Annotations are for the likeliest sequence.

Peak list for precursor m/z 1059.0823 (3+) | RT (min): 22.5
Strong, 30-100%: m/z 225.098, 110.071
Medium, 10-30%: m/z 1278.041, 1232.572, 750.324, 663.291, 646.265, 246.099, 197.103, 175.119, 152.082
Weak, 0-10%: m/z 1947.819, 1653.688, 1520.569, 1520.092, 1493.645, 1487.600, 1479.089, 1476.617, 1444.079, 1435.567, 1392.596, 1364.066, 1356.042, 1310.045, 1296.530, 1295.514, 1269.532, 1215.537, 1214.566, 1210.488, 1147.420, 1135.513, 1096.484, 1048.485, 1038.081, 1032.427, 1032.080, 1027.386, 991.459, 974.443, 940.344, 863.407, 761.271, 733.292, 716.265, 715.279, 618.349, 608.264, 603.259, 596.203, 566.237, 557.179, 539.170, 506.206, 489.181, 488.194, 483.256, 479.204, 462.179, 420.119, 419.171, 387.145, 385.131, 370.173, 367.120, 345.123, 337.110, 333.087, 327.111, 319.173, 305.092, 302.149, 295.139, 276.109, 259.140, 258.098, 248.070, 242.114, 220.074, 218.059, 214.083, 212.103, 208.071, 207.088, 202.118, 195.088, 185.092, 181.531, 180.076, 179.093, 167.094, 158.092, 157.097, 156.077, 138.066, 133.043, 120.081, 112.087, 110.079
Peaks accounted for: 175.119 -> y(1)+, 319.173 -> y(3)+, 479.204 -> y(4)+, 566.237 -> y(5)+, 663.291 -> y(6)+, 750.324 -> y(7)+, 863.407 -> y(8)+, 991.459 -> y(9)+, 1048.485 -> y(10)+, 1135.513 -> y(11)+, 1232.572 -> y(12)+, 1392.596 -> y(13)+, 1493.645 -> y(14)+, 1653.688 -> y(15)+, 1310.045 -> y(23)++, 225.098 -> b(2)+, 385.131 -> b(3)+, 557.179 -> b(5)+, 761.271 -> b(7)+, 158.092 -> y(1)-NH3+, 302.149 -> y(3)-NH3+, 462.179 -> y(4)-NH3+, 646.265 -> y(6)-NH3+, 733.292 -> y(7)-NH3+, 974.443 -> y(9)-NH3+, 1214.566 -> y(12)-H2O+, 1215.537 -> y(12)-NH3+, 1476.617 -> y(14)-NH3+, 1947.819 -> y(18)-CH4SO+, 1278.041 -> y(23)-CH4SO++, 207.088 -> b(2)-H2O+, 367.120 -> b(3)-H2O+, 539.170 -> b(5)-H2O+, 1147.420 -> b(10)-NH3+, 197.103 -> a(2)+, 157.097 -> PS-CO internal, 185.092 -> PS internal, 212.103 -> PN internal, 218.059 -> C(+57.02)G internal, 220.074 -> SC(+57.02)-CO internal, 242.114 -> PSG internal, 248.070 -> SC(+57.02) internal, 305.092 -> SC(+57.02)G internal, 327.111 -> C(+57.02)PS-H2O internal, 333.087 -> C(+57.02)GD internal, 345.123 -> C(+57.02)PS internal, 370.173 -> PSGQ internal, 420.119 -> SC(+57.02)GD internal, 483.256 -> PSGQI internal, 489.181 -> PSC(+57.02)GS internal, 110.071 -> H immonium, 112.087 -> R-NH3 immonium, 120.081 -> F immonium, 133.043 -> C(cam) immonium
Candidate sequences:
1) HSC(+57.02)GDGFC(+57.02)SRPNM(+15.99)C(+57.02)TC(+57.02)PSGQISPSC(+57.02)GSR | 0.99
PTMs: carbamidomethylation on C3, carbamidomethylation on C8, oxidation on M13, carbamidomethylation on C14, carbamidomethylation on C16 and carbamidomethylation on C25
Elemental formula: C121H191N43O46S6
Share of listed intensity explained: 72%
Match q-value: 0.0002
Protein match: Fibrillin-1 (Fbn1, Q61554)
Position in protein: 87-114
Residues the ladder does not order: H1-S2, G4-D5, G6-F7, C8-M13, G26-S27

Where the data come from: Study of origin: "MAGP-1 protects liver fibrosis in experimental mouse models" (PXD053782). The sample analysed here came from Mus musculus. Conditions of this sample: material: liver extracellular matrix scaffold; genotype: wild type (Mfap2+/+ littermate); treatment: carbon tetrachloride (CCl4) injection; time: 8 weeks of CCl4; extract: decellularized insoluble matrix, in-solution digest. Enzyme: trypsin. Fragment spectra were generated by HCD and measured on LTQ Orbitrap Elite.